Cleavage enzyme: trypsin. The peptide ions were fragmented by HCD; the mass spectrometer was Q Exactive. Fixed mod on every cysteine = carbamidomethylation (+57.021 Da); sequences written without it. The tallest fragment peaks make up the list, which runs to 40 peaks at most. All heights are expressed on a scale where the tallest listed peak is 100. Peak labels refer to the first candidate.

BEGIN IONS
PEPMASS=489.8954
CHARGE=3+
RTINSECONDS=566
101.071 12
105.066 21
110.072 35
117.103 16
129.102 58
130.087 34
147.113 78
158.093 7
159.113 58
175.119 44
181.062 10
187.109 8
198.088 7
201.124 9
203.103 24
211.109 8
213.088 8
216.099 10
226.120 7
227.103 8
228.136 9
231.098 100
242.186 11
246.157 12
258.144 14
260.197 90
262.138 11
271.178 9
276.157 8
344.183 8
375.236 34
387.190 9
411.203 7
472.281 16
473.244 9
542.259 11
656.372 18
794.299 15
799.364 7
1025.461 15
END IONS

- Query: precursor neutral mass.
  It is 1466.664 Da, since (m/z − 1.00728) × 3 gives that value.

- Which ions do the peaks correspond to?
  y1+ at 147.113, y2+ at 276.157, y3++ at 203.103, y4+ at 542.259, y6+ at 799.364, y8+ at 1025.461, b2+ at 228.136, y1-H2O+ at 129.102, y1-NH3+ at 130.087, y2-H2O+ at 258.144, y3-H2O+ at 387.190, b2-NH3+ at 211.109, Q immonium at 101.071, H immonium at 110.072

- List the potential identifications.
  {"VQSQPEEQHEEK": 0.99}